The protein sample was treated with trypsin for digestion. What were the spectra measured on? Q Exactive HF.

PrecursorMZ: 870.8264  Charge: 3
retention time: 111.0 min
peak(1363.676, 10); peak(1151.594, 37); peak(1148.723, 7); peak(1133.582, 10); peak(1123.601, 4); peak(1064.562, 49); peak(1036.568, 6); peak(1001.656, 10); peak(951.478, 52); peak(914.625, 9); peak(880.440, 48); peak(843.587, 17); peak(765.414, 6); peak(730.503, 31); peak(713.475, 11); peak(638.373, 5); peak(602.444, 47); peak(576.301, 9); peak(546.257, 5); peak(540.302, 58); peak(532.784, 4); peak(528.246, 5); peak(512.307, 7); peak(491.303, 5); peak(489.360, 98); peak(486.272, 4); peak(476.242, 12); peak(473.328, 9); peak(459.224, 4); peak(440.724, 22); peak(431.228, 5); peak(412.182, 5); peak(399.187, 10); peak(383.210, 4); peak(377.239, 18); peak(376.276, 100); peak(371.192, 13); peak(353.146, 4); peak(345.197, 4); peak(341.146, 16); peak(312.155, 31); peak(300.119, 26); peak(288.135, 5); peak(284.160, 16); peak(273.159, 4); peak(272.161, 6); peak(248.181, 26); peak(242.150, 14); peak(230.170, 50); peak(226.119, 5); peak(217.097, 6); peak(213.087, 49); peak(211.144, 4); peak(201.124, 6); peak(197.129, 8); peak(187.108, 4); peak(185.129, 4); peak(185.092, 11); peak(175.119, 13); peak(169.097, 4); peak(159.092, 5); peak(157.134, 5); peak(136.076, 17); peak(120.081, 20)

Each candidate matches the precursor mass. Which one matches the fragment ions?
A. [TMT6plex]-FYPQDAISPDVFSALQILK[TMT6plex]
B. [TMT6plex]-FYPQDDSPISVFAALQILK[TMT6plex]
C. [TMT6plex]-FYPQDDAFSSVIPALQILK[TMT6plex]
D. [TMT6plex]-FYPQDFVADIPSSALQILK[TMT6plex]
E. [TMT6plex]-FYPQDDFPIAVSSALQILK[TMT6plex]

Result: A, [TMT6plex]-FYPQDAISPDVFSALQILK[TMT6plex]. The b and y ions that match come to 16 for A, 10 for B, 10 for C, 11 for D and 11 for E.

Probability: 99%
Assigned peaks: 120.081: F immonium, 136.076: Y immonium, 157.134: int(AI-CO), 185.092: int(SP), 185.129: int(AI), 201.124: int(IS), 213.087: int(PD), 226.119: int(PQ), 230.170: whole tag, 242.150: int(LQ), 272.161: int(AIS), 300.119: int(SPD), 312.155: int(PDV), 341.146: int(PQD), 376.276: y1+, 377.239: b1+, 399.187: int(SPDV), 412.182: int(PQDA), 459.224: int(PDVF), 489.360: y2+, 512.307: a2+, 540.302: b2+, 546.257: int(PDVFS), 602.444: y3+, 713.475: y4-NH3+, 730.503: y4+, 765.414: b4+, 843.587: y5+, 880.440: b5+, 914.625: y6+, 951.478: b6+, 1001.656: y7+, 1036.568: a7+, 1064.562: b7+, 1123.601: a8+, 1133.582: b8-H2O+, 1148.723: y8+, 1151.594: b8+, 1363.676: b10+